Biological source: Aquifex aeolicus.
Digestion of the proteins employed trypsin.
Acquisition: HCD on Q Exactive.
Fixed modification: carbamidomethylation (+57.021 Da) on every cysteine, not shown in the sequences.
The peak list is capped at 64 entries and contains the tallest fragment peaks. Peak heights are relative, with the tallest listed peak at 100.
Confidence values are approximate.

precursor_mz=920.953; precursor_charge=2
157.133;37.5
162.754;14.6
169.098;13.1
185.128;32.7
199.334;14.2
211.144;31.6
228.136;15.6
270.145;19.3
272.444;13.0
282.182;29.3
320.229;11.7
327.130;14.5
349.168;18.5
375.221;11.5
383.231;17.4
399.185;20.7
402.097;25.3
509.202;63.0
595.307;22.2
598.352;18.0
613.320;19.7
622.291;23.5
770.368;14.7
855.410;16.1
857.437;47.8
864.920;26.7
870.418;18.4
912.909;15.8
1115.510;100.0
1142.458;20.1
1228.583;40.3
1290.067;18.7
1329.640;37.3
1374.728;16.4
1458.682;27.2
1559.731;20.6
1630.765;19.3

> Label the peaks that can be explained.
[(349.168, "y3+ +SDK"), (509.202, "y4+ +C"), (622.291, "y5+ +I"), (870.418, "y7+ +TF"), (1115.510, "y10+ +GST"), (1228.583, "y11+ +L"), (1329.640, "y12+ +T"), (1458.682, "y13+ +E"), (1559.731, "y14+ +T"), (1630.765, "y15+ +A"), (211.144, "b2+ +LP"), (282.182, "b3+ +A"), (383.231, "b4+ +T"), (613.320, "b6+ +ET"), (855.410, "y16-H2O++"), (595.307, "b6-H2O+"), (169.098, "internal PA"), (270.145, "internal PAT")]

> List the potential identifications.
LPATETLGSTTFICSDK (prob. 99%)

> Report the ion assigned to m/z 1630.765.
At m/z 1630.765: y15+, corresponding to the last 15 residues (ATETLGSTTFICSDK), charge 1+.

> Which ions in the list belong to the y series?
y3, y4, y5, y7, y10, y11, y12, y13, y14 and y15.

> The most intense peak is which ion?
m/z 1115.510 = y10+; the last 10 residues (GSTTFICSDK), charge 1+.

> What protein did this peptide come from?
Cation transporting ATPase (E1-E2 family) (ctrA1, O66938), residues 309 to 325.